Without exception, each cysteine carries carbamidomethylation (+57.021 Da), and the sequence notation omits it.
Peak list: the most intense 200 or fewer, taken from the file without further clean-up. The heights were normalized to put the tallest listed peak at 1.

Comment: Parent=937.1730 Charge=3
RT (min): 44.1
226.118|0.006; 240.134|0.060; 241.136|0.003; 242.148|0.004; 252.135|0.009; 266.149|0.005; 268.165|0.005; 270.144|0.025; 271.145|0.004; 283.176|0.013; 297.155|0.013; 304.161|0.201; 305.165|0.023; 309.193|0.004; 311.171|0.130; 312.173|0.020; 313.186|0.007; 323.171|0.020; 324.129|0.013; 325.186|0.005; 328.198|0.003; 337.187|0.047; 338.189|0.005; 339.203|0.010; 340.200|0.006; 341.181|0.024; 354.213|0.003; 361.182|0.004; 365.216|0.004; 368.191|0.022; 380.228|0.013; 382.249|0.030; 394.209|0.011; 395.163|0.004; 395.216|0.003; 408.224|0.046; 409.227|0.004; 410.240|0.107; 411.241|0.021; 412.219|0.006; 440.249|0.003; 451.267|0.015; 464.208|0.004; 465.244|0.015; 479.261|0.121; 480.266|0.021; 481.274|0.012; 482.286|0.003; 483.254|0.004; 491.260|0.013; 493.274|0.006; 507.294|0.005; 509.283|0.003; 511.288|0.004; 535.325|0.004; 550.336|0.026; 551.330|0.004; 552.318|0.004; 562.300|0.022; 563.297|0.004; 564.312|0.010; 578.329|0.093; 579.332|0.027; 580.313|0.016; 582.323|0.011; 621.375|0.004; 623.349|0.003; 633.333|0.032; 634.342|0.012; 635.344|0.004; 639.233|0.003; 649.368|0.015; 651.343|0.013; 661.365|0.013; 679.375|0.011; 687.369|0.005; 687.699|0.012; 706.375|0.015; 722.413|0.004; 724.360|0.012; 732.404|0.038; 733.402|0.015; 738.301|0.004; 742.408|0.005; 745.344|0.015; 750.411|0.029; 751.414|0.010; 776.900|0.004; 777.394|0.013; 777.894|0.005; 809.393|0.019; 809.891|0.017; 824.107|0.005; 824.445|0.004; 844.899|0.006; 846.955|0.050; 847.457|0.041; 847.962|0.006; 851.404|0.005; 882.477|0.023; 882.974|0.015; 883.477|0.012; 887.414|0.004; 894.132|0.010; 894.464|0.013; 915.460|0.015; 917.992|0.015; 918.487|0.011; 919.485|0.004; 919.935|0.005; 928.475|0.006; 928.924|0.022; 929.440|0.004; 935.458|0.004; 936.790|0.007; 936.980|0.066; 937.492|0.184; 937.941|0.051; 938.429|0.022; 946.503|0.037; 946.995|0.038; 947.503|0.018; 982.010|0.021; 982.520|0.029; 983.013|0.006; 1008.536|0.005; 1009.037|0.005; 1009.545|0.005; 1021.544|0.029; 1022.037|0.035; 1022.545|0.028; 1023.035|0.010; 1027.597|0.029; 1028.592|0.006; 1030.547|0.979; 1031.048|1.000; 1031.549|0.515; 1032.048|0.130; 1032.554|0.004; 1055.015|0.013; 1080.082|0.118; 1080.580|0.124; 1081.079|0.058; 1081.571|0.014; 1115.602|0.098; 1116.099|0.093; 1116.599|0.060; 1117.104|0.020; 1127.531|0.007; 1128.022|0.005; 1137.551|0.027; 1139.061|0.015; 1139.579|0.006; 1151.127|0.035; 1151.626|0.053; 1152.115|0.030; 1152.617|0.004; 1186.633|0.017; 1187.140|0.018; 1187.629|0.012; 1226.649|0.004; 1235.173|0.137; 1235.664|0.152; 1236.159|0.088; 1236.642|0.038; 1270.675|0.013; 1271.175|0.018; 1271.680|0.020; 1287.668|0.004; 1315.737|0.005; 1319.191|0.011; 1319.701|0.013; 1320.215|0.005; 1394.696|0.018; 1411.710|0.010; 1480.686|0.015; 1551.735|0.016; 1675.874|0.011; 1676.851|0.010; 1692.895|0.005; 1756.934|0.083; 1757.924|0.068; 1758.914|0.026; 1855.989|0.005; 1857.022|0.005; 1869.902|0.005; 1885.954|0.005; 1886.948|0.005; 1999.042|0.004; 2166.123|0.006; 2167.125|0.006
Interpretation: TAPAPAAAVPAGAAPLAPVAAATRPTGADER
Conf.: confident
Theoretical neutral mass: 2808.4882 Da
Share of listed intensity explained: 78%
Backbone bonds with an ion: 16 of 30
Protein match: Lipopolysaccharide assembly protein A domain-containing protein (FRAAL6572, Q0RBJ0)
Position in protein: 81-111
Order taken from the database: T1-A2, P15-A17, P18-R24, P25-D29, E30-R31
Peak assignments:
1031.05: y22²⁺ 13C
1030.55: y22²⁺
1031.55: y22²⁺ 13C2
304.16: y2
1235.66: y27²⁺ 13C
1235.17: y27²⁺
311.17: int APAA
1032.05: y22²⁺ 13C3
1080.58: y23²⁺ 13C
479.26: int PAPAAA
1080.08: y23²⁺
410.24: int PAAAV
1115.60: y24²⁺
1116.10: y24²⁺ 13C
1236.16: y27²⁺ 13C2
240.13: int APA
1116.60: y24²⁺ 13C2
1081.08: y23²⁺ 13C2
1151.63: b27-H2O²⁺
846.96: y17²⁺
337.19: int APAP
408.22: int PAPAA
847.46: y28³⁺
732.40: b9-H2O
946.50: y20²⁺
1151.13: y25²⁺
633.33: b8-H2O
750.41: b9
982.52: y21²⁺ 13C
1021.54: y22-H2O²⁺
270.14: b3
341.18: b4
882.48: y18²⁺
305.17: y2 13C
562.30: b7-H2O
368.19: int PAGAA
480.27: int PAPAAA 13C
982.01: y21²⁺
411.24: int PAAAV 13C
1271.68: y28²⁺ 13C2
312.17: int APAA 13C
1117.10: y24²⁺ 13C3
323.17: b4-H2O
1394.70: y14-NH3
1271.18: y28²⁺ 13C
1187.14: y26²⁺ 13C
1186.63: y26²⁺
580.31: b7
733.40: b9-H2O 13C
882.97: y18²⁺ 13C
706.38: y14²⁺
745.34: y7
917.99: y19²⁺
465.24: int PAGAAP
1081.57: y23²⁺ 13C3
297.16: int PAGA
1319.70: y29²⁺ 13C
651.34: b8
491.26: b6-H2O
1270.68: y28²⁺
883.48: y18²⁺ 13C2
634.34: b8-H2O 13C
1675.87: y17-NH3
1319.19: y29²⁺
918.49: y19²⁺ 13C
339.20: int AAVP
1411.71: y14
751.41: b9 13C
252.14: b3-H2O
313.19: a4
1127.53: y11-NH3
226.12: int PAG
983.01: y21²⁺ 13C2
266.15: int PAP
1692.90: y17
507.29: int PAAAVP
338.19: int APAP 13C
268.17: int AVP
325.19: int VPAG
1226.65: y27-NH3²⁺
511.29: int PVAAAT
242.15: a3
409.23: int PAPAA 13C
635.34: b8-H2O 13C2
271.15: b3 13C
552.32: a7
623.35: a8
241.14: int APA 13C

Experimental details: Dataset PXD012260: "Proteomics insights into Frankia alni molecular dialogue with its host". The material is from Frankia alni ACN14a. The sample: strain: ACN14a. Digest: trypsin. Instrument of acquisition: Q Exactive.